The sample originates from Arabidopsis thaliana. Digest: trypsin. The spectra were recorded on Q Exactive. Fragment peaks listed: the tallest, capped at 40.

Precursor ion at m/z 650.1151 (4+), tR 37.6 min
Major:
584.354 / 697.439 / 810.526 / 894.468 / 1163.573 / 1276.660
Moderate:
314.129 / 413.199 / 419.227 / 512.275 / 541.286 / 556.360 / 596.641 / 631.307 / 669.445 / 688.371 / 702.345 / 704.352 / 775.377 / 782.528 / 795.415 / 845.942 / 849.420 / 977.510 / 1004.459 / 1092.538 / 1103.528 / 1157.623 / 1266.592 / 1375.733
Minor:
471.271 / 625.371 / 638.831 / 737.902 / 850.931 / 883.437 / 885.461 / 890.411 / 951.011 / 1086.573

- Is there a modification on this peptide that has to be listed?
  Nope.

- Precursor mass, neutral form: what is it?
  2596.431 Da, where the mass equals 4 times (m/z − 1.00728).

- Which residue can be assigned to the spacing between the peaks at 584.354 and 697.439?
  The gap comes to 113.085. The residue that fits is leucine or isoleucine (L/I), residue mass 113.084.

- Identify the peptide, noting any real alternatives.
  {"ARGVSLLLPTDVVIADKFAPDANSK": 0.99}

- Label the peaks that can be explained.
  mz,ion
419.227,y4
631.307,y6 +PD
702.345,y7 +A
849.420,y8 +F
977.510,y9 +K
1092.538,y10 +D
1163.573,y11 +A
1276.660,y12 +I
638.831,y12 2+
1375.733,y13 +V
688.371,y13 2+
737.902,y14 2+ +V
795.415,y15 2+ +D
845.942,y16 2+ +T
894.468,y17 2+ +P
596.641,y17 3+
951.011,y18 2+ +L
471.271,b5
584.354,b6 +L
697.439,b7 +L
810.526,b8 +L
885.461,y17-H2O 2+
556.360,a6
669.445,a7
782.528,a8
512.275,int(PTDVV)

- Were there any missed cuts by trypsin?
  Yes, 2; the enzyme did not cut after R2 and K17.

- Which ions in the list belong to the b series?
  b5, b6, b7 and b8.

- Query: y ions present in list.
  y4, y6, y7, y8, y9, y10, y11, y12, y13, y14, y15, y16, y17 and y18.

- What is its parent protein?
  Phosphoglycerate kinase 2, chloroplastic (At1g56190, P50318), residues 332 to 356; number of other genes with the same peptide: 1.